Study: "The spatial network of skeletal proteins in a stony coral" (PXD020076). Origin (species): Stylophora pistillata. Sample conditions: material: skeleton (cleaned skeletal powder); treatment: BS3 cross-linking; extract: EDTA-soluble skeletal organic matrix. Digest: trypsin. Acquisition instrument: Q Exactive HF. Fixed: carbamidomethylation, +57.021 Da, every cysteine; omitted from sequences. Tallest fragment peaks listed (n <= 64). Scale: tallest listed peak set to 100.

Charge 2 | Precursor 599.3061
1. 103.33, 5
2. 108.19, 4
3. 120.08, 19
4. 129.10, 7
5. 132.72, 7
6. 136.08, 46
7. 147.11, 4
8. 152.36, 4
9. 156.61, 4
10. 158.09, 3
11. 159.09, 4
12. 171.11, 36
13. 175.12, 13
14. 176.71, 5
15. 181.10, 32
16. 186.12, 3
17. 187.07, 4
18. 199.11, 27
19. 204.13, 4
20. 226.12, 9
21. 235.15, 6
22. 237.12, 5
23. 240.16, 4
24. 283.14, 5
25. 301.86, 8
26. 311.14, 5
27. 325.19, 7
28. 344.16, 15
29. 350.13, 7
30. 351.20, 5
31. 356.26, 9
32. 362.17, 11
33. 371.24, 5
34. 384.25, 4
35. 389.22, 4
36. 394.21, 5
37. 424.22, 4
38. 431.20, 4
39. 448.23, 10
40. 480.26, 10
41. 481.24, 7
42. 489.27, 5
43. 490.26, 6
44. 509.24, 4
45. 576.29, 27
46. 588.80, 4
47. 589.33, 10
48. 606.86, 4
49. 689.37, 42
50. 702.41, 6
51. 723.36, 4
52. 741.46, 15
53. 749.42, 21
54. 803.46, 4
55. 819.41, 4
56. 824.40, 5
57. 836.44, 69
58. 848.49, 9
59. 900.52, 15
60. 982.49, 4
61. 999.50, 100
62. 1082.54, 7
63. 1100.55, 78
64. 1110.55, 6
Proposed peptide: PTYFLQWSR
Reliability: confident
Not ruled out: -
Mods: none; Molecular formula: C58H80N14O14; Monoisotopic mass: 1196.5978 Da; Precursor mass error: -0.2 ppm; Share of listed intensity explained: 70%; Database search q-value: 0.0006
Peak labels:
1. 103.33, 5 <unassigned>
2. 108.19, 4 <unassigned>
3. 120.08, 19 <immonium F>
4. 129.10, 7 <unassigned>
5. 132.72, 7 <unassigned>
6. 136.08, 46 <immonium Y>
7. 147.11, 4 <unassigned>
8. 152.36, 4 <unassigned>
9. 156.61, 4 <unassigned>
10. 158.09, 3 <y1-NH3>
11. 159.09, 4 <immonium W>
12. 171.11, 36 <a2>
13. 175.12, 13 <y1>
14. 176.71, 5 <unassigned>
15. 181.10, 32 <b2-H2O>
16. 186.12, 3 <unassigned>
17. 187.07, 4 <unassigned>
18. 199.11, 27 <b2>
19. 204.13, 4 <unassigned>
20. 226.12, 9 <unassigned>
21. 235.15, 6 <unassigned>
22. 237.12, 5 <unassigned>
23. 240.16, 4 <unassigned>
24. 283.14, 5 <internal YF-CO>
25. 301.86, 8 <unassigned>
26. 311.14, 5 <internal YF>
27. 325.19, 7 <unassigned>
28. 344.16, 15 <b3-H2O>
29. 350.13, 7 <unassigned>
30. 351.20, 5 <unassigned>
31. 356.26, 9 <unassigned>
32. 362.17, 11 <b3>
33. 371.24, 5 <unassigned>
34. 384.25, 4 <unassigned>
35. 389.22, 4 <internal FLQ>
36. 394.21, 5 <unassigned>
37. 424.22, 4 <internal YFL>
38. 431.20, 4 <y3-NH3>
39. 448.23, 10 <y3>
40. 480.26, 10 <unassigned>
41. 481.24, 7 <a4>
42. 489.27, 5 <unassigned>
43. 490.26, 6 <unassigned>
44. 509.24, 4 <b4>
45. 576.29, 27 <y4>
46. 588.80, 4 <unassigned>
47. 589.33, 10 <unassigned>
48. 606.86, 4 <unassigned>
49. 689.37, 42 <y5>
50. 702.41, 6 <unassigned>
51. 723.36, 4 <unassigned>
52. 741.46, 15 <unassigned>
53. 749.42, 21 <unassigned>
54. 803.46, 4 <unassigned>
55. 819.41, 4 <y6-NH3>
56. 824.40, 5 <unassigned>
57. 836.44, 69 <y6>
58. 848.49, 9 <unassigned>
59. 900.52, 15 <unassigned>
60. 982.49, 4 <unassigned>
61. 999.50, 100 <y7>
62. 1082.54, 7 <y8-H2O>
63. 1100.55, 78 <y8>
64. 1110.55, 6 <unassigned>